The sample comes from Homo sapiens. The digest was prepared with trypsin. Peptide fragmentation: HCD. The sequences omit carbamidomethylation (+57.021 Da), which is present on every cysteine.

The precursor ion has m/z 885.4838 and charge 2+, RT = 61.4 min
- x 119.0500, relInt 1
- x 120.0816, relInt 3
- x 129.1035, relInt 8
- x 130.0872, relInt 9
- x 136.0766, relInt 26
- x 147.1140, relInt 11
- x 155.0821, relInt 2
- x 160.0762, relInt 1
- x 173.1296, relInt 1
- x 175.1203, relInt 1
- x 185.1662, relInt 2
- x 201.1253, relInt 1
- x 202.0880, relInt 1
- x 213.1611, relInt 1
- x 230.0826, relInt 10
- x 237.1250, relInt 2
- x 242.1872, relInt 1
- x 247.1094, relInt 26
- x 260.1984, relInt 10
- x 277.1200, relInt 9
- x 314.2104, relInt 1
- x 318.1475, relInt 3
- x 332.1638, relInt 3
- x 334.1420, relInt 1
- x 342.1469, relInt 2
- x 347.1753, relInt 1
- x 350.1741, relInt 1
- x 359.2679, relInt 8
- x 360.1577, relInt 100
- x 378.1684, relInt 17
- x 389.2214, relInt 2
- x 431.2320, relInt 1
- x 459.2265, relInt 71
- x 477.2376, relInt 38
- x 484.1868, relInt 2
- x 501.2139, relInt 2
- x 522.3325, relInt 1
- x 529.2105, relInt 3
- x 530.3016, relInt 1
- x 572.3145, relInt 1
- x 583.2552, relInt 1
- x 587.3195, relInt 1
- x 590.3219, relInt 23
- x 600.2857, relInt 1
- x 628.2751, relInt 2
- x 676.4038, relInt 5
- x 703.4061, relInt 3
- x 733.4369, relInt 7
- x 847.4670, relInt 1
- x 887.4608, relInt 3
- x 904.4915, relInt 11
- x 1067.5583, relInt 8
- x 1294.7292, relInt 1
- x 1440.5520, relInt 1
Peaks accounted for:
147.11,y1+ +K
260.20,y2+ +L
359.27,y3+ +V
522.33,y4+ +Y
676.40,y6+ +PG
847.47,y8+ +NG
904.49,y9+ +G
1067.56,y10+ +Y
277.12,b2+ +[Acetyl]-AY
378.17,b3+ +T
477.24,b4+ +V
590.32,b5+ +L
703.41,b6+ +L
129.10,y1-H2O+
130.09,y1-NH3+
242.19,y2-H2O+
887.46,y9-NH3+
360.16,b3-H2O+
459.23,b4-H2O+
572.31,b5-H2O+
350.17,a3+
155.08,int GP
173.13,int TV-CO
185.17,int VL-CO
201.13,int TV
213.16,int VL
314.21,int TVL
318.15,int PGY
530.30,int PGYVL
136.08,imm. Y
Leading candidate: [Acetyl]-AYTVLLYGNGPGYVLK
Estimated confidence: near certain, 99%
Formula: C85H128N18O23; Calculated mass: 1768.9400 Da; Matched intensity: 83%; Cleavages seen: 12 of 15; Neutral mass: 1768.953 Da